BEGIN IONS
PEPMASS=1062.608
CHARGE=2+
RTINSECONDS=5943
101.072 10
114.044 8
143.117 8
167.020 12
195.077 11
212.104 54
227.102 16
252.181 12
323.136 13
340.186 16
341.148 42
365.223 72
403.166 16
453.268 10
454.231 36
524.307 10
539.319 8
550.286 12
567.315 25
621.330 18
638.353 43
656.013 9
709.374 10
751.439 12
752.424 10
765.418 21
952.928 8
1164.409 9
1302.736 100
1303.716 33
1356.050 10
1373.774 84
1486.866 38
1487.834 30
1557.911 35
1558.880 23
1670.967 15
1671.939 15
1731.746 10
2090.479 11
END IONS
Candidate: NPEILAIAPVLLDALTDPSR[Label:13C(6)]
Match confidence: very likely, 90%
Also possible: none in contention
Modifications: a heavy SILAC label on R20
Intensity explained: 73%
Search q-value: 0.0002
From protein: Stalled ribosome sensor GCN1 (GCN1, Q92616)
Position in protein: 1571-1590
Species: Homo sapiens
Fragment annotation: 365.223 (y3), 765.418 (y7), 1302.736 (y12), 1373.774 (y13), 1486.866 (y14), 1557.911 (y15), 1670.967 (y16), 212.104 (b2), 341.148 (b3), 454.231 (b4), 567.315 (b5), 638.353 (b6), 751.439 (b7), 195.077 (b2-NH3), 323.136 (b3-H2O), 550.286 (b5-NH3), 621.330 (b6-NH3), 539.319 (a5), 227.102 (int PE), 340.186 (int PEI), 524.307 (int PEILA)

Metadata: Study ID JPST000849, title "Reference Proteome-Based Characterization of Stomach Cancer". In terms of species, the sample is from Homo sapiens. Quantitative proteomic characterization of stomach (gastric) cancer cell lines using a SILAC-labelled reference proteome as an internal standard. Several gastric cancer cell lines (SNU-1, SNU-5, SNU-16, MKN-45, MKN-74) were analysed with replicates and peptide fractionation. Peptides were produced with trypsin as the protease. MS/MS on Q Exactive, fragmentation by HCD.